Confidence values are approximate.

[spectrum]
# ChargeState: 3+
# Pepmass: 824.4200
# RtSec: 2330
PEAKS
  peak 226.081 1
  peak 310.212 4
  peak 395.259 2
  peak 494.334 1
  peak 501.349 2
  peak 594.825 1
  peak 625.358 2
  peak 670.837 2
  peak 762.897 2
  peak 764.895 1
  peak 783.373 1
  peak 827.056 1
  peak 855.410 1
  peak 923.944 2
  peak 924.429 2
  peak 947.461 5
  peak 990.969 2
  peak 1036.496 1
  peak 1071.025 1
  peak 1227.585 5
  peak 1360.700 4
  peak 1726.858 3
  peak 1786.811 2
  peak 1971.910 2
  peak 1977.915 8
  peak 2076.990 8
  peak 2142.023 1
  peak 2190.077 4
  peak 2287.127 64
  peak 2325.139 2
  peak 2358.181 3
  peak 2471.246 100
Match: LAPLVMHFSDGDKLSDEDVAALK
Reliability: 99%
Modified residues: none
Elemental formula: C109H175N27O36S
Monoisotopic mass: 2470.2414 Da
Mass error: -1.3 ppm
Matched intensity: 90%
Bonds covered: 14 of 22
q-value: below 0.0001
Protein match: Beta-lactamase repressor (CCNA_03622, A0A0H3CFG0)
Position in protein: 90-112
Taxon: Caulobacter vibrioides
Neutral mass: 2470.238 Da
Order taken from the database: F8-D10, G11-D12, K13-L14, S15-D16, E17-D18, V19-A20, A21-L22
Ions assigned: 501.349 (y5) | 947.461 (y9) | 594.825 (y11^2+) | 1360.700 (y13) | 855.410 (y16^2+) | 923.944 (y17^2+) | 1977.915 (y18) | 2076.990 (y19) | 2190.077 (y20) | 2287.127 (y21) | 2358.181 (y22) | 395.259 (b4) | 494.334 (b5) | 762.897 (b14^2+) | 1726.858 (b16) | 1071.025 (b20^2+) | 2325.139 (b22) | 2471.246 (parent) | 310.212 (PLV internal)

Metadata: organism=Caulobacter vibrioides NA1000. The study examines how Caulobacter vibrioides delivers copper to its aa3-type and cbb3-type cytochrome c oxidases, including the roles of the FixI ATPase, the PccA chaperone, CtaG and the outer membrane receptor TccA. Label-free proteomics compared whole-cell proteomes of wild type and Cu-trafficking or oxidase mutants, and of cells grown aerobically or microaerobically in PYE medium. Sample conditions: strain: NA1000; material: whole cells. Protease: trypsin. Acquired on timsTOF Pro.